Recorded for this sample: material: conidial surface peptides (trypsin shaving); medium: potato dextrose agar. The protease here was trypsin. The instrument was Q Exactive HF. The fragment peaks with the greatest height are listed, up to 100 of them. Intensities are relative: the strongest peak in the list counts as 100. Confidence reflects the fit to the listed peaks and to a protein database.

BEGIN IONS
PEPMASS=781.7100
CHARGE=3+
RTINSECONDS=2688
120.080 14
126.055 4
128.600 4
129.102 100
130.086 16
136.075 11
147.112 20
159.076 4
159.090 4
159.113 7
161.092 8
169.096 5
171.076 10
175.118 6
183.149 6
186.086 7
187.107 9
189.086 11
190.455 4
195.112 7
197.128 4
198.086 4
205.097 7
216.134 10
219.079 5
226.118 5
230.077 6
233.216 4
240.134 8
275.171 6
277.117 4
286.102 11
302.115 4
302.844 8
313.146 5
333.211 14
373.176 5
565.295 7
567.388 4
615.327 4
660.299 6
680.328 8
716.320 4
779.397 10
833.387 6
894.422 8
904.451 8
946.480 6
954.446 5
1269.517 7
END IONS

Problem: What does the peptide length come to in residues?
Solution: Residues: 21.

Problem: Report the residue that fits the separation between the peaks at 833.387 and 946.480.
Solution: The two peaks differ by 113.093; this matches leucine or isoleucine (L/I), residue mass 113.084.

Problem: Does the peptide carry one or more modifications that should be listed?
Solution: No.

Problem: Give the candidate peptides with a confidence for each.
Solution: STDSKQSVIKEDMDVDTMSVK (prob. 99%)

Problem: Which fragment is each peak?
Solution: y1-18 = 129.10 | y1-17 = 130.09 | y1 = 147.11 | a2 = 161.09 | b2-18 = 171.08 | b2 = 189.09 | b3-18 = 286.10 | y3 = 333.21 | y5 = 565.30 | y6 = 680.33 | b7-18 = 716.32 | y7 = 779.40 | b8 = 833.39 | y8 = 894.42 | b9 = 946.48 | y11 = 1269.52

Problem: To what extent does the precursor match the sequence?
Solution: Theoretical m/z = 781.7067, thus error = +4.3 ppm.

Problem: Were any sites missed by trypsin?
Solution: The sequence shows 2: after K5 and K10.

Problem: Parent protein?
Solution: DUF2423 domain-containing protein (IFM60648_10284, A0ABQ1B5B8, Aspergillus lentulus), residues 67 to 87.

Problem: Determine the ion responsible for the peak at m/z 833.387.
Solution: The peak at m/z 833.387 belongs to b8, i.e. the first 8 residues (STDSKQSV), charge 1+.